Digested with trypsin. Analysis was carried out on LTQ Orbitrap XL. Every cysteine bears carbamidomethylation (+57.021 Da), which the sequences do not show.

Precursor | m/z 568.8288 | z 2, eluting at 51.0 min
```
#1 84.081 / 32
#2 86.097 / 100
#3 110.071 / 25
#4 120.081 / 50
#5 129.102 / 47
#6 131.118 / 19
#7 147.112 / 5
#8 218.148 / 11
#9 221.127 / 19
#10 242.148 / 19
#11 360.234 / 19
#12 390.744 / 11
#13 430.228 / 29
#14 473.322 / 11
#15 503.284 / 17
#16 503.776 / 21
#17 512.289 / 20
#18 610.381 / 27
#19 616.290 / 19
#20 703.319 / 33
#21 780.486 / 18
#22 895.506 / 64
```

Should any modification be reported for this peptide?
None.

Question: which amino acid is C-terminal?
K, that is, lysine.

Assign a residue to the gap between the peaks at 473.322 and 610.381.
That is a gap of 137.059, so it matches histidine (H) (residue mass 137.059).

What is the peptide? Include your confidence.
IQDGLHIGRK
Est. probability: 99%

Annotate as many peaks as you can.
- y1+, 147.112
- y3+, 360.234
- y4+, 473.322
- y5+, 610.381
- y7+, 780.486
- y7++, 390.744
- y8+, 895.506
- y9++, 512.289
- b2+, 242.148
- y1-H2O+, 129.102
- y9-H2O++, 503.284
- y9-NH3++, 503.776
- K-NH3 immonium, 84.081
- L/I immonium, 86.097
- H immonium, 110.071

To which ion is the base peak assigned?
The peak at m/z 86.097 comes from L/I immonium, that is, the immonium ion of leucine or isoleucine.

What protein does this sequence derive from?
Phospho-2-dehydro-3-deoxyheptonate aldolase (aroF-I, Q88KG6), residues 132 to 141.

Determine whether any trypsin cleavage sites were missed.
The number of missed sites is 1: after R9.